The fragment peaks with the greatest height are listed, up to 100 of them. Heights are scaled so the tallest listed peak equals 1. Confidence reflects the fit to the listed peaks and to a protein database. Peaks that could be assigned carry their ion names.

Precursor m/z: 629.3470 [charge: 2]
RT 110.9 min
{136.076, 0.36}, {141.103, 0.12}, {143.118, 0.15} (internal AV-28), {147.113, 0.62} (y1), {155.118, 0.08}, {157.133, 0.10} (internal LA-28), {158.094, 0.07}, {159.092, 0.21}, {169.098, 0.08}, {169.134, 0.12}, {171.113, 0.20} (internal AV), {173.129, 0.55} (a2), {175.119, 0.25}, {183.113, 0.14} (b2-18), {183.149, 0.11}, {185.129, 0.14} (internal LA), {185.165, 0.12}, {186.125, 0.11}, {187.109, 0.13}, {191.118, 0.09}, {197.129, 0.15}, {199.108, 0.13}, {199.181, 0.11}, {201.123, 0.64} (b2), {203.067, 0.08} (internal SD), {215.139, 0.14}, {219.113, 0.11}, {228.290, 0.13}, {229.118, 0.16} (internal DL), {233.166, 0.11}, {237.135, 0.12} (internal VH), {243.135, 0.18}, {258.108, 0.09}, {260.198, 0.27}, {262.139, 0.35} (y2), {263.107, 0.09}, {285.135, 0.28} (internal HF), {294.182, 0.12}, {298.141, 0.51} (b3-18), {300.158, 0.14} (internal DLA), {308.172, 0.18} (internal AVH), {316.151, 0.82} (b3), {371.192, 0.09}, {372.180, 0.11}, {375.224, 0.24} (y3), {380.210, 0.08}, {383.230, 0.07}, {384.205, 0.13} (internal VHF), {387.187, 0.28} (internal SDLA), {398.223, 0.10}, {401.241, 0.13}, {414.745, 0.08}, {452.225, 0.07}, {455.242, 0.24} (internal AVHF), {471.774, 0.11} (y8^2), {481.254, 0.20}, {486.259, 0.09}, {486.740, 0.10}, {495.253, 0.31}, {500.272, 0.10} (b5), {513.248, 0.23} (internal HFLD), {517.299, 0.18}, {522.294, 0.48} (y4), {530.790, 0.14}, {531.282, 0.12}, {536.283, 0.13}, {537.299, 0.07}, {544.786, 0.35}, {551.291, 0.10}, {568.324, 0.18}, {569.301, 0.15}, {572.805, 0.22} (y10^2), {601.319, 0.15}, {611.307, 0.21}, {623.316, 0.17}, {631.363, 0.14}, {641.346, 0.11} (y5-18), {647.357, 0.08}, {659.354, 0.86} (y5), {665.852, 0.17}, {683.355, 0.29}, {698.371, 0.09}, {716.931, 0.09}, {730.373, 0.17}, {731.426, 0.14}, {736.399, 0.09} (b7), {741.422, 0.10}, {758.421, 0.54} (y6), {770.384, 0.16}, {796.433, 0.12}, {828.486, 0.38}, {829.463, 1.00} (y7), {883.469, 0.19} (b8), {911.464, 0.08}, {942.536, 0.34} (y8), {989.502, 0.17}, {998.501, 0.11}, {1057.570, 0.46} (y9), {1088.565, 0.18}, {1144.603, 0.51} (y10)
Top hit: LSDLAVHFLDK (0.99)
Formula: C58H92N14O17; Monoisotopic mass: 1256.6765 Da; Intensity explained: 55%; Backbone bonds with an ion: 10 of 10; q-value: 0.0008; Protein: T-complex protein 1 subunit delta (692795, Q2F6C4); Protein's organism: Bombyx mori; Peptide ends: one end was not made by the enzyme; Stretches of unproven order: none

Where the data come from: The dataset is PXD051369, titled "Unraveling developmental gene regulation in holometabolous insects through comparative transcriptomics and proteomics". In terms of species, the sample is from Bombyx mori. Sample conditions: material: whole animal; time: egg, freshly laid (white); stage: egg. The proteins were cleaved with trypsin. The fragmentation method was HCD, and the measurements were made on Orbitrap Exploris 480.